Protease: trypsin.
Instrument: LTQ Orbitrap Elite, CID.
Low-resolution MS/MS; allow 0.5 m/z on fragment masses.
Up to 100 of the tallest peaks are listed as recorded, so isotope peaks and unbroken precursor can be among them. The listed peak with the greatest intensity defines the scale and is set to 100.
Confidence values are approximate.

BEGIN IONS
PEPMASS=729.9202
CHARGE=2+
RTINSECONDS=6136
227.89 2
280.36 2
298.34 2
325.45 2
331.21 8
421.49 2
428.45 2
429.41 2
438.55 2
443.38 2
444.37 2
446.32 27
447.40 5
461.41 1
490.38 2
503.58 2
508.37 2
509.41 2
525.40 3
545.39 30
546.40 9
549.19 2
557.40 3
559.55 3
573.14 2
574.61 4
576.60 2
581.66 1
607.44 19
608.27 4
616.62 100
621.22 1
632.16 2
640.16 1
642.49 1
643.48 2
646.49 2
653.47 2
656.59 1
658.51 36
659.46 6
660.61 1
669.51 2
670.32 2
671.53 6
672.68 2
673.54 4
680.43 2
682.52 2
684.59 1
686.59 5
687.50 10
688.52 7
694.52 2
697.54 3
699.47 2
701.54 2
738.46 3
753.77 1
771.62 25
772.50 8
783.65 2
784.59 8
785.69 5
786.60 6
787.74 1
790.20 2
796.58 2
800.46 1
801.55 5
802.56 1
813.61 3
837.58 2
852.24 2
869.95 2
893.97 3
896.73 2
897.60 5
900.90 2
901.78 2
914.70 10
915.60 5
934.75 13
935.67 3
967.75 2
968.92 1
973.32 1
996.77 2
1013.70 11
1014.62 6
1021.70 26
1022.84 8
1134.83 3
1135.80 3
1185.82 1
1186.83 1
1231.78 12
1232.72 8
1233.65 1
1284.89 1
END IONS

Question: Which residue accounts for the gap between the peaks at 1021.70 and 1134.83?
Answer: Gap of 113.13 observed, consistent with residue mass 113.08 for leucine or isoleucine (L/I).

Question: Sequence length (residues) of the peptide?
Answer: 13 residues.

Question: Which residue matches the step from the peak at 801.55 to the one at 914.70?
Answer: Subtraction gives 113.15, which matches the residue mass of leucine or isoleucine (L/I) (113.08).

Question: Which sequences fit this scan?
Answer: LNPLSYLLVDGVR
Match confidence: very high, 99%

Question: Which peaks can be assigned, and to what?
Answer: y3+ 331.21 | y4+ 446.32 | y5+ 545.39 | y6+ 658.51 | y7+ 771.62 | y8+ 934.75 | y9+ 1021.70 | y10+ 1134.83 | y11+ 1231.78 | y11++ 616.62 | y12++ 673.54 | b5+ 525.40 | b6+ 688.52 | b7+ 801.55 | b8+ 914.70 | b9+ 1013.70 | y11-H2O++ 607.44 | b4-NH3+ 421.49 | b5-NH3+ 508.37 | b6-NH3+ 671.53 | b7-NH3+ 784.59 | b8-H2O+ 896.73 | b8-NH3+ 897.60 | y4+ isotope 447.40 | y5+ isotope 546.40 | y6+ isotope 659.46 | b6-NH3+ isotope 672.68 | y7+ isotope 772.50 | b7-NH3+ isotope 785.69 | b7+ isotope 802.56 | b8+ isotope 915.60 | y8+ isotope 935.67 | b9+ isotope 1014.62 | y9+ isotope 1022.84 | y11+ isotope 1232.72

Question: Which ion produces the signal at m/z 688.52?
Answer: The signal at m/z 688.52 is annotated b6+: the first 6 residues (LNPLSY), charge 1+.

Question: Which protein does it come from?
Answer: O-methyltransferase domain-containing protein (LOC123146140, A0A3B6QKK8, Triticum aestivum), residues 132 to 144 (shared; other genes: 6).

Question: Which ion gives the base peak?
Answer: m/z 616.62 = y11++; the last 11 residues (PLSYLLVDGVR), charge 2+.